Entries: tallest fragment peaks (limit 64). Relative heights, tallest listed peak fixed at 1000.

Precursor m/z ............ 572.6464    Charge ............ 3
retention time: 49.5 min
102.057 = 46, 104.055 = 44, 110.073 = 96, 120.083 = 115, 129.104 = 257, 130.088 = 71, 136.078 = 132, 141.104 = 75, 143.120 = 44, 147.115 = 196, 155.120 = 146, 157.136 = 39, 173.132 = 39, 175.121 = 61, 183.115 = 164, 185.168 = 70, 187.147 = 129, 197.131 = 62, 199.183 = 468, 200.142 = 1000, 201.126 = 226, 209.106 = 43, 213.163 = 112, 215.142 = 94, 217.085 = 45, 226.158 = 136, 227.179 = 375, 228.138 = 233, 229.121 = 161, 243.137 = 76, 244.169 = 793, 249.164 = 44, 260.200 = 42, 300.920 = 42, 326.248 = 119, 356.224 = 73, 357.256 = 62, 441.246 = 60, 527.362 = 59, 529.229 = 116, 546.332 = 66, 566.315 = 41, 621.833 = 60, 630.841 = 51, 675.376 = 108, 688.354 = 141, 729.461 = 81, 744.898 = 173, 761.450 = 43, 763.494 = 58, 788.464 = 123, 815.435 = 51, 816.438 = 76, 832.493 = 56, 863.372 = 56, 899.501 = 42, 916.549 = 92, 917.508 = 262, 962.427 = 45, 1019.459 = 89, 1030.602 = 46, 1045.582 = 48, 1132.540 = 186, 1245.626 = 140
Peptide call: NILDEEN(-nh3)AAHVGIIPK
Reliability: more likely than not
Precursor neutral mass: 1714.917 Da
Explained peaks: 102.057 imm E | 110.073 imm H | 129.104 y1-H2O | 130.088 y1-NH3 | 147.115 y1 | 200.142 a2 | 226.158 y2-H2O | 228.138 b2 | 244.169 y2 | 357.256 y3 | 527.362 y5 | 566.315 y11(2+) | 621.833 y12-H2O(2+) | 630.841 y12(2+) | 688.354 y13(2+) | 744.898 y14(2+) | 763.494 y7

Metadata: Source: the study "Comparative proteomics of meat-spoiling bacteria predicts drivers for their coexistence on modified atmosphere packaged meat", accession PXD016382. Conditions of this sample: material: bacterial cells; medium: meat simulation medium; time: exponential growth phase. The digestion used trypsin. The instrument was Q Exactive HF-X, and the fragmentation method was HCD.